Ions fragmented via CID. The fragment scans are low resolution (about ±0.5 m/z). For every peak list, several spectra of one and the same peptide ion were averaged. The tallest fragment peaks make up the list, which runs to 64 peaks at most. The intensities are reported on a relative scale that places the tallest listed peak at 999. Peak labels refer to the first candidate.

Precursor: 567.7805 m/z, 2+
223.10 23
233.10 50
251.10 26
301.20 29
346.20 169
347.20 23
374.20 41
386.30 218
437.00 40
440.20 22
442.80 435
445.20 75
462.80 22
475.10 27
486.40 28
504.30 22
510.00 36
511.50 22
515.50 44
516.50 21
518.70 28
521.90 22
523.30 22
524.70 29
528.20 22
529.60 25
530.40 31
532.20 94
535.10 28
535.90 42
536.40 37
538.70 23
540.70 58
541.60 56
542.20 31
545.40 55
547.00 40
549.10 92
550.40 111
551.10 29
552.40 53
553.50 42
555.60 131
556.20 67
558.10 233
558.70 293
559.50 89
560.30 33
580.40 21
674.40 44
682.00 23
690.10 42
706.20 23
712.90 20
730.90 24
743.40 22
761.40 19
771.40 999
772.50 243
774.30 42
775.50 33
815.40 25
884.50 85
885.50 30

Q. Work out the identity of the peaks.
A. 771.40 [y7], 442.80 [y8^2], 558.70 [precursor-18^2], 772.50 [y7 isotope], 386.30 [y7^2], 346.20 [b3-18], 884.50 [y8], 445.20 [y4], 233.10 [b2-18], 674.40 [y6], 374.20 [y3], 542.20 [y5-18], 885.50 [y8 isotope], 251.10 [b2], 815.40 [b8-17], 223.10 [a2], 743.40 [b7-18], 761.40 [b7]

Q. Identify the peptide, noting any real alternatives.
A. YSLPNDAAQR (99%)

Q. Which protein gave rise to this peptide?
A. NURS complex subunit pir2 (pir2, O94326), residues 338 to 347.

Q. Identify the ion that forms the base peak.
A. The ion at m/z 771.40 is y7, corresponding to the last 7 residues (PNDAAQR), charge 1+.